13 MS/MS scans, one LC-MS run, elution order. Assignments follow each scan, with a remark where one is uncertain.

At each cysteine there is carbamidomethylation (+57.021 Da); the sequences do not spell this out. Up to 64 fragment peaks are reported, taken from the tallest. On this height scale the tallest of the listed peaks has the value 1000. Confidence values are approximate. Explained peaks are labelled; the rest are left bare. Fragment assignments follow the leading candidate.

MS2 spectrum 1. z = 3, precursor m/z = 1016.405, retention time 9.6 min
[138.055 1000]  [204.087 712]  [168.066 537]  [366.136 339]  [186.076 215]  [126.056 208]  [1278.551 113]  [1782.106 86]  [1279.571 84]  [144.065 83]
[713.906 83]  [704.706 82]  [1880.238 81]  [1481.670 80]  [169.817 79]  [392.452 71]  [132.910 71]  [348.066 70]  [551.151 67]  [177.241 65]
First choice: unidentified

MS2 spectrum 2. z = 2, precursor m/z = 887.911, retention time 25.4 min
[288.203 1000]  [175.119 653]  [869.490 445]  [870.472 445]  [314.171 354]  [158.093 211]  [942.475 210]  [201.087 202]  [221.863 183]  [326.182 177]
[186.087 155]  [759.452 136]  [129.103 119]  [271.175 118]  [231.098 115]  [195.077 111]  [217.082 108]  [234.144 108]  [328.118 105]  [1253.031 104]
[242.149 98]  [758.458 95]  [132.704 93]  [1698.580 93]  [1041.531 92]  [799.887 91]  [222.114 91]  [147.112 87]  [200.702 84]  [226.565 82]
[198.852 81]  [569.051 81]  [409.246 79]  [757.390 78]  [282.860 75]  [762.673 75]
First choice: no reliable match

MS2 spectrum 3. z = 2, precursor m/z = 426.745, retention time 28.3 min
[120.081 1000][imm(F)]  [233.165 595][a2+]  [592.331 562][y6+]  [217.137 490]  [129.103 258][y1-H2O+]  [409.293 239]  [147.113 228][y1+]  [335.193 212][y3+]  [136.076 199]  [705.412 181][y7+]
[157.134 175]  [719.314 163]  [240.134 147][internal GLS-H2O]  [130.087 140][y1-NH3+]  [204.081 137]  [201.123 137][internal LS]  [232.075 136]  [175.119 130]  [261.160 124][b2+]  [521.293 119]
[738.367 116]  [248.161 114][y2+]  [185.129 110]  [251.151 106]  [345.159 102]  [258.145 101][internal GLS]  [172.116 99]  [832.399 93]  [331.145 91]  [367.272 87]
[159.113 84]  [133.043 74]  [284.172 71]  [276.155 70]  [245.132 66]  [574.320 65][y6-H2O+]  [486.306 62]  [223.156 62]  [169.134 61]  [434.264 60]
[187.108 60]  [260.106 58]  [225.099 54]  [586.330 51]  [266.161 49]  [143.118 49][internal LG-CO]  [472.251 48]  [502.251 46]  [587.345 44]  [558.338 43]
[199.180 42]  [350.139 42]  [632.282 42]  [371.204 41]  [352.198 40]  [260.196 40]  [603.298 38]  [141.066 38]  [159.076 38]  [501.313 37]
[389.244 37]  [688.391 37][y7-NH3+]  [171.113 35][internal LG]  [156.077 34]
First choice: FLGLSSTK
Conf.: 75%
Also possible: something unlisted 25%
Further peaks fit a co-eluting peptide: VCALLSCTSHK (3+), giving 260.11 b2+, 284.17 y2+, 331.15 b3+, 371.20 y3+, 472.25 y4+, 632.28 y5+, 719.31 y6+, 832.40 y7+

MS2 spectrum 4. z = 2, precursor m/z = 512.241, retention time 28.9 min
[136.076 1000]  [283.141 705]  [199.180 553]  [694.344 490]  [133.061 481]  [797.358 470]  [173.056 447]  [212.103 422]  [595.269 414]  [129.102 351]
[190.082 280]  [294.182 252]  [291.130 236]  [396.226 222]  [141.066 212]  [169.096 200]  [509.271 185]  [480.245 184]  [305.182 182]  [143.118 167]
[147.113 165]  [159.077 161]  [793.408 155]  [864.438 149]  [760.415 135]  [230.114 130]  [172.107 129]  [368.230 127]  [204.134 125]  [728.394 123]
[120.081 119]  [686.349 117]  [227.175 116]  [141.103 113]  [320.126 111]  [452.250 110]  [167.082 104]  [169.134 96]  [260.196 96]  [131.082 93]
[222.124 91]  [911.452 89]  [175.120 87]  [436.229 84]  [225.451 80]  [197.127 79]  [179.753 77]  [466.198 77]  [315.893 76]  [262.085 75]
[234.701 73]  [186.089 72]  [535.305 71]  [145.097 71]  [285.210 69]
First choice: no confident match

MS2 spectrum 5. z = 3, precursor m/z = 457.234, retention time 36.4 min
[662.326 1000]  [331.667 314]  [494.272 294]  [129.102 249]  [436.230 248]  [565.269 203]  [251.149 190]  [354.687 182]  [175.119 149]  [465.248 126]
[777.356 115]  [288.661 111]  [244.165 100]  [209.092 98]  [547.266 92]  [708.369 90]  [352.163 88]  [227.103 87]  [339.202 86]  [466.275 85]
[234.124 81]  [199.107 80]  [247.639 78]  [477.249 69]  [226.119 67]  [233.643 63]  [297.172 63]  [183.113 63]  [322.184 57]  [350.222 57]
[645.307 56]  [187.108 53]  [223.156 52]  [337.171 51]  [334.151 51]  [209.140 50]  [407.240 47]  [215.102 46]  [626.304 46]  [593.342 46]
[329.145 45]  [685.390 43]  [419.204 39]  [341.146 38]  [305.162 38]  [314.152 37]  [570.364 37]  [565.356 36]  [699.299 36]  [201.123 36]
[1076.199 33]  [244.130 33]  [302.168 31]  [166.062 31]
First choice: not identified

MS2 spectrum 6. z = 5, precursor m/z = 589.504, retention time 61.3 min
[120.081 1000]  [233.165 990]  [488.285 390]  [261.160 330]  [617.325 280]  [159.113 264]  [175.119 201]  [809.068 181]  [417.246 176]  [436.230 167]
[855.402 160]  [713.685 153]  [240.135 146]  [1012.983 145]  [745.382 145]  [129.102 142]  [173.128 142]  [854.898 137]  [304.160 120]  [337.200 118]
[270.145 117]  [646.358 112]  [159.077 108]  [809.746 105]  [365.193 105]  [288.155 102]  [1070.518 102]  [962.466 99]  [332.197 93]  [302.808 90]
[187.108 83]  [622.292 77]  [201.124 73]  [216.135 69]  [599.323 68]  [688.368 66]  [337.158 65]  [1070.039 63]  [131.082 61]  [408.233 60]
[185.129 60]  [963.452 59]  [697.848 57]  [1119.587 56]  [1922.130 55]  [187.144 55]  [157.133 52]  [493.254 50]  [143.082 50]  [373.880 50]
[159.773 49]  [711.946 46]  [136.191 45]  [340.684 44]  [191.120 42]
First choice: unassigned

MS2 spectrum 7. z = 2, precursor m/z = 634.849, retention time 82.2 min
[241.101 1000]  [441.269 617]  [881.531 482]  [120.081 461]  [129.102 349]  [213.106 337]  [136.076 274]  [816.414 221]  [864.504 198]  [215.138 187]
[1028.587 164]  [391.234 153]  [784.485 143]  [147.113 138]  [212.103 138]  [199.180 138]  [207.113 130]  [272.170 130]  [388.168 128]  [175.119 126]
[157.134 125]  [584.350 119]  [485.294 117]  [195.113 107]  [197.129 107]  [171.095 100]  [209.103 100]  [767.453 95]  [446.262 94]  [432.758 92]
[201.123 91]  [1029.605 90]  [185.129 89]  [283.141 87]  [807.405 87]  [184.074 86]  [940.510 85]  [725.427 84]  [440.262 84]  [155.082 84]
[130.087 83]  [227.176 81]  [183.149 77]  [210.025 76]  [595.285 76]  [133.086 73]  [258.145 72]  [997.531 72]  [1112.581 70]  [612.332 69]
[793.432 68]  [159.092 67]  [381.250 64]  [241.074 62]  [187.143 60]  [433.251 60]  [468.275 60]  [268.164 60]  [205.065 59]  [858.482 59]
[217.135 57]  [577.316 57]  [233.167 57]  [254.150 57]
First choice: none found

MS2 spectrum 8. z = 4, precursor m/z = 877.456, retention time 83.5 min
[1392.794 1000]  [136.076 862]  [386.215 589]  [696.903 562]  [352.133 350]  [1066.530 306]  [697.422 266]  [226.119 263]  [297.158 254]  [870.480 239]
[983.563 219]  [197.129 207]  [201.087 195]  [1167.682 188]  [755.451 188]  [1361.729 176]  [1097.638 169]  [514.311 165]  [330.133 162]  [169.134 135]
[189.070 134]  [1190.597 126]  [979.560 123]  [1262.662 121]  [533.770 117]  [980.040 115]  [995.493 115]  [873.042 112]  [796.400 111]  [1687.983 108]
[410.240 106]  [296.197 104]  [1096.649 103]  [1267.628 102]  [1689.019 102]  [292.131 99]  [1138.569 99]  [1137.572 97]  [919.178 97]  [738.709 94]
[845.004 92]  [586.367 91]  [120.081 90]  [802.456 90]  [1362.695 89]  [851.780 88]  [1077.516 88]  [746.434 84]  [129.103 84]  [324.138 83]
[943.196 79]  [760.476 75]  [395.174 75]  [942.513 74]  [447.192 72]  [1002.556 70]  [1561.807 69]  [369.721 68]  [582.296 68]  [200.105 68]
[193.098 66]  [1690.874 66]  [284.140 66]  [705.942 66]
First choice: unidentified

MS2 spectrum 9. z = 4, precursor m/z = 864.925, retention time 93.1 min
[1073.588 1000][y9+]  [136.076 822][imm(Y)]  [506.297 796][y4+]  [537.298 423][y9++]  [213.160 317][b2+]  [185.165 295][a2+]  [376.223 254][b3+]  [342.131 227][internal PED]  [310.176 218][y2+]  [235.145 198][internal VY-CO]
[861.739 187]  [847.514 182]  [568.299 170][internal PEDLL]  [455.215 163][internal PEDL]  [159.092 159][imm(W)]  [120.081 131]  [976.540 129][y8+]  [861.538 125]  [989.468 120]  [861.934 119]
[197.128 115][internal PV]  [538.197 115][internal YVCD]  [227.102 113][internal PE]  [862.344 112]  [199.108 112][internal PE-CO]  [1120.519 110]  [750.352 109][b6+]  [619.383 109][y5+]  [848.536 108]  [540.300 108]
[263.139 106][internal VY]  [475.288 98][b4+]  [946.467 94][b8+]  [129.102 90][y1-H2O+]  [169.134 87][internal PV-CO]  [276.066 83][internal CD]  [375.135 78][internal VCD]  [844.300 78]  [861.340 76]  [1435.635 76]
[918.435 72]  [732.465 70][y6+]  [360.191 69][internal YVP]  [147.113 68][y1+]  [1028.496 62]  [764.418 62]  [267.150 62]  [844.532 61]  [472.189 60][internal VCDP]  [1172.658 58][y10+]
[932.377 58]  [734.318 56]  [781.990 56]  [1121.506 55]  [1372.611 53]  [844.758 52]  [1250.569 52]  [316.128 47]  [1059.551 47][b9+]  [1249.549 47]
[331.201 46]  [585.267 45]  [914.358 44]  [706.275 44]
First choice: LVYVCDPVLGDKWDGEGSMYVPEDLLPVYK
Conf.: 90%
Intensity explained: 73%
Bonds covered: 14 of 29
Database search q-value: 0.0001
Further peaks fit a co-eluting peptide: FFWEMAEEEGWIR (2+), giving 918.44 y7+, 989.47 y8+, 1249.55 y10+, 1435.64 y11+

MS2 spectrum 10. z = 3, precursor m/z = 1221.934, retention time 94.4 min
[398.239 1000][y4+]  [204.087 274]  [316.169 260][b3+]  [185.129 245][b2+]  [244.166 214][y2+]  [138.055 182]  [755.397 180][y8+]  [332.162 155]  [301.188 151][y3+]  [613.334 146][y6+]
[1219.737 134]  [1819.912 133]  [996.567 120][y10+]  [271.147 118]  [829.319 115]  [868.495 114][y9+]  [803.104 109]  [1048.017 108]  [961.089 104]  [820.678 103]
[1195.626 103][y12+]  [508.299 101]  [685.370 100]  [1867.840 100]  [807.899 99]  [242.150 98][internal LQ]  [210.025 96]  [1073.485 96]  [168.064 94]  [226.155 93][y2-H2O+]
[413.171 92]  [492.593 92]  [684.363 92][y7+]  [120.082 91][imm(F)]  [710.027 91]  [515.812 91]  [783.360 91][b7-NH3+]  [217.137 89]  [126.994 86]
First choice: LAMLQNELEGLGDIFHPM[+15.9949]NAEEQAQLAASQPGPK
Conf.: 75%
Also possible: LAM[+15.9949]LQNELEGLGDIFHPMNAEEQAQLAASQPGPK 15%
The site of the modification is ambiguous.

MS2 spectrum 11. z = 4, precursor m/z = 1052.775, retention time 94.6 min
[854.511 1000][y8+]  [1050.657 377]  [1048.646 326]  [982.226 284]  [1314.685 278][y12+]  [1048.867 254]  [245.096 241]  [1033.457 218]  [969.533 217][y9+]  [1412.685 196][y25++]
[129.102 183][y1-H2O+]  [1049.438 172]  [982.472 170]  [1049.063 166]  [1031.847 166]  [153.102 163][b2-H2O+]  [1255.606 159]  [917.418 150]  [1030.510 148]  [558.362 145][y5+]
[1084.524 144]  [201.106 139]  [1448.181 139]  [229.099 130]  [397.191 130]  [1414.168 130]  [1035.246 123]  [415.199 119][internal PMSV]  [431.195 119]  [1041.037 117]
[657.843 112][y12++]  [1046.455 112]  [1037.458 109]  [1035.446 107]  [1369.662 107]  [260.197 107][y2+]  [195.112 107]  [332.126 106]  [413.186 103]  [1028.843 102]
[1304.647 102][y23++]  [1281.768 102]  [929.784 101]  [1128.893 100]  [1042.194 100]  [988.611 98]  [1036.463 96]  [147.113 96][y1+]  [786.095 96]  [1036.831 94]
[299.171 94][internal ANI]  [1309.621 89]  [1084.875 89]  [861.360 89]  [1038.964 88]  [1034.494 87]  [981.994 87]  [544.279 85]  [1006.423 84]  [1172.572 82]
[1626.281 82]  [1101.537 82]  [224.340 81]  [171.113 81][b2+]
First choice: LGIPMSVLM[+15.9949]GANIASEVADEKFCETTIGCKDPAQGQLLK
Conf.: 50%
Also possible: LGIPM[+15.9949]SVLMGANIASEVADEKFCETTIGCKDPAQGQLLK 40%
The site of the modification is ambiguous.

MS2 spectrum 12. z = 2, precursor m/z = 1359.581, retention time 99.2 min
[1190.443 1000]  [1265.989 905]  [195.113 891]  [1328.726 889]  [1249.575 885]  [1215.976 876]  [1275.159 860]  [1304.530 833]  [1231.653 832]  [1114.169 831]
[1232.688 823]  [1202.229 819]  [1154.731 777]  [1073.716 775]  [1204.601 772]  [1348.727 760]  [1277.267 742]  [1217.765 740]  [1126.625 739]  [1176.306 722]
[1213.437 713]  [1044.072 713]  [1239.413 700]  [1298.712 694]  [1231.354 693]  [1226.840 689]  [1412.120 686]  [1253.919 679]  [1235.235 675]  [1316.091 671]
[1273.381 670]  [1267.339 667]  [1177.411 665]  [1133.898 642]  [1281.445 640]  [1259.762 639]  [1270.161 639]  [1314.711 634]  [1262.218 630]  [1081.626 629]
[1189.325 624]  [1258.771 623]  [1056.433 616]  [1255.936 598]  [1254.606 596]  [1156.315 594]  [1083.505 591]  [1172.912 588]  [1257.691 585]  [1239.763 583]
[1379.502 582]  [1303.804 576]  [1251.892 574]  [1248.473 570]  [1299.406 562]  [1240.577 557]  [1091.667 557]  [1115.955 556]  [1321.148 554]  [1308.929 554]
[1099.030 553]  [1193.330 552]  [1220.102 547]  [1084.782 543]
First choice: none found

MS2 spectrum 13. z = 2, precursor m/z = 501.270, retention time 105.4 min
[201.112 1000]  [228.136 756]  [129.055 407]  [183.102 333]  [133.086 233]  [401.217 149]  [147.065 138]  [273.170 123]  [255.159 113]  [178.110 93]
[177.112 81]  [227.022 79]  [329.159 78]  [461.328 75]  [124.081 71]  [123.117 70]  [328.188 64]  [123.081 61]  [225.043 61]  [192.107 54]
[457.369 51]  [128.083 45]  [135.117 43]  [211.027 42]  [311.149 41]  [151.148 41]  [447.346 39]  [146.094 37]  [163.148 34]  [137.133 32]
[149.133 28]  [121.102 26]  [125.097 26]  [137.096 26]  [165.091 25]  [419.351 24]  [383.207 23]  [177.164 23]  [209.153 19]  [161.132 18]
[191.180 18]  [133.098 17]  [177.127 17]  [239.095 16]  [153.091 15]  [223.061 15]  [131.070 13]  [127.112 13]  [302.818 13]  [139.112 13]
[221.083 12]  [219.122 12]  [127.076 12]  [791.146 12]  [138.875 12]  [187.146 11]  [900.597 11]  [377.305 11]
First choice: not identified

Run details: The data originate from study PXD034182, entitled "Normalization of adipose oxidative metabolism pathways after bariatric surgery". Organism of origin: Homo sapiens. Label-free proteomics of human abdominal subcutaneous and visceral adipose tissue from people with severe obesity undergoing bariatric surgery, follow-up subcutaneous samples 6 months after surgery, and tissue from nonobese controls. The aim is to characterise obesity- and surgery-related changes in adipose mitochondrial and oxidative metabolism pathways. Sample conditions: material: subcutaneous abdominal adipose tissue; clinical group: morbid obesity; time: baseline (at surgery). Digest: trypsin. MS2 spectra: HCD, acquired on Q Exactive HF.